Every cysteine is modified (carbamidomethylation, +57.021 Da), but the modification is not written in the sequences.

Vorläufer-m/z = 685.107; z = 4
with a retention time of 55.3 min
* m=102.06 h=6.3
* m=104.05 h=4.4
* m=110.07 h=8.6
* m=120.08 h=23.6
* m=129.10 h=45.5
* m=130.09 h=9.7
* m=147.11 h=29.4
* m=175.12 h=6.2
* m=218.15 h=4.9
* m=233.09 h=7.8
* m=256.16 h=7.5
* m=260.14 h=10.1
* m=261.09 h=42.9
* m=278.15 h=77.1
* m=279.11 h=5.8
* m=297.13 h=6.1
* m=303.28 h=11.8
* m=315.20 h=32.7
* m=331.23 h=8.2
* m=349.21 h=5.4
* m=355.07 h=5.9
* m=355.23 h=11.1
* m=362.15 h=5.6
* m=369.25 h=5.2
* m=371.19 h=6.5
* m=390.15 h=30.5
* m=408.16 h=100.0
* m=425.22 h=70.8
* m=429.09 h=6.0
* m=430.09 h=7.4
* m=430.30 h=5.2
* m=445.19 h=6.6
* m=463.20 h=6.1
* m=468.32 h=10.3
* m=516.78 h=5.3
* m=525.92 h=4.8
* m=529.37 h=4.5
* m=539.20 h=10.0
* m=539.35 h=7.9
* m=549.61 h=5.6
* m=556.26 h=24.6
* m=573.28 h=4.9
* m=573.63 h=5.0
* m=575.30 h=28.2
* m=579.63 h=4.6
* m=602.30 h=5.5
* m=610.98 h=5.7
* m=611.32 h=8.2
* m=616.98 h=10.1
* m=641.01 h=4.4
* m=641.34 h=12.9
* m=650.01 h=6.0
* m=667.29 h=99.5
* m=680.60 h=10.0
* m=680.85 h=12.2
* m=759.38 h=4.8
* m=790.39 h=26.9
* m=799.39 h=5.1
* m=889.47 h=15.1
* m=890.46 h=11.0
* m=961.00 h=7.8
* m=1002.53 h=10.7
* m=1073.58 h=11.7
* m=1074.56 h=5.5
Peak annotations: {"147.11": "y(1) +K", "349.21": "y(3) +TT", "575.30": "y(5) +PE", "790.39": "y(7) +SQ", "889.47": "y(8) +V", "1002.53": "y(9) +L", "1073.58": "y(10) +A", "641.34": "y(12)^2 +HA", "961.00": "y(18)^2", "641.01": "y(18)^3", "616.98": "b(17)^3", "650.01": "b(18)^3 +V", "129.10": "y(1)-H2O", "130.09": "y(1)-NH3", "799.39": "b(7)-H2O", "102.06": "a(1)", "680.60": "prec-H2O^4", "680.85": "prec-NH3^4", "256.16": "int. AAL", "355.23": "int. AALV", "110.07": "imm. H"}
Leading candidate: ESEKQSKPGEDLKHAALVSQPETTK
Reliability: fairly high
Modifications: none
Molecular formula: C116H193N33O43
Monoisotopic mass: 2736.3930 Da
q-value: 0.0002
Protein match: Microtubule-associated protein 2 (MAP2, P11137)
Order taken from the database: E1-K7, P8-K13, H14-A15, S19-Q20, P21-E22

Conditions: In terms of species, the sample is from Homo sapiens. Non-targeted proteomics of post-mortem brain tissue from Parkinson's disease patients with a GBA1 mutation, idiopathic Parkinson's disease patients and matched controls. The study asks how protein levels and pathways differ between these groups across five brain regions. Tissue lysed in 5% SDS, S-Trap digestion with trypsin, nanoUPLC C18 (T3 HSS) 150 min gradient, Q Exactive HFX, data-dependent acquisition Top20. Conditions of this sample: material: brain tissue; clinical group: idiopathic Parkinson's disease. The enzyme used for digestion was trypsin. The fragments were produced by HCD.